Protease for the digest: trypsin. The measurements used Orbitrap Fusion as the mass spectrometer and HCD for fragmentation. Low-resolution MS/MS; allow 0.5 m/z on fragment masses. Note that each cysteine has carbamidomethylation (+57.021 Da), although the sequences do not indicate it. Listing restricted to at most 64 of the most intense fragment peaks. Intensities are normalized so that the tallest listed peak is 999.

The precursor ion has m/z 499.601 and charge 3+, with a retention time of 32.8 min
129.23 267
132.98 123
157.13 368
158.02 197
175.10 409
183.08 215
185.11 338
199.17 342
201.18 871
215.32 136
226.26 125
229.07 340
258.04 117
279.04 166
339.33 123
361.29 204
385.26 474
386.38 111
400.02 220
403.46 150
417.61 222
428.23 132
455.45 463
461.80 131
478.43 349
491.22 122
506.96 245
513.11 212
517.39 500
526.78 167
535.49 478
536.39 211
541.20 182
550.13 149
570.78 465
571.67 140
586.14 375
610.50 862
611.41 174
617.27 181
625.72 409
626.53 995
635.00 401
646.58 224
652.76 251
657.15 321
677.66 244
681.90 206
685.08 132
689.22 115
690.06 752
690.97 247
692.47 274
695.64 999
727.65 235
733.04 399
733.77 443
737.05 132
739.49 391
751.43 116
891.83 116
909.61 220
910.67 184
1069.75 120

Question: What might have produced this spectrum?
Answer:
1. VEQACGLEPKPLR | 0.99

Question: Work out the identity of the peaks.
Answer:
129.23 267 none
132.98 123 none
157.13 368 y1-18
158.02 197 none
175.10 409 y1
183.08 215 none
185.11 338 none
199.17 342 none
201.18 871 a2
215.32 136 none
226.26 125 none
229.07 340 b2
258.04 117 none
279.04 166 none
339.33 123 none
361.29 204 y6-18^2+
385.26 474 y3
386.38 111 y3 M+1
400.02 220 none
403.46 150 none
417.61 222 none
428.23 132 b4
455.45 463 y8^2+
461.80 131 none
478.43 349 none
491.22 122 none
506.96 245 none
513.11 212 none
517.39 500 none
526.78 167 none
535.49 478 y9^2+
536.39 211 none
541.20 182 none
550.13 149 none
570.78 465 y10^2+
571.67 140 none
586.14 375 none
610.50 862 y5
611.41 174 y5 M+1
617.27 181 none
625.72 409 none
626.53 995 none
635.00 401 y11^2+
646.58 224 none
652.76 251 none
657.15 321 none
677.66 244 none
681.90 206 none
685.08 132 none
689.22 115 none
690.06 752 none
690.97 247 none
692.47 274 none
695.64 999 none
727.65 235 none
733.04 399 none
733.77 443 none
737.05 132 none
739.49 391 y6
751.43 116 none
891.83 116 none
909.61 220 y8
910.67 184 none
1069.75 120 none

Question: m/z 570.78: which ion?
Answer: The annotation at m/z 570.78 is y10^2+, which stands for the last 10 residues (ACGLEPKPLR), charge 2+.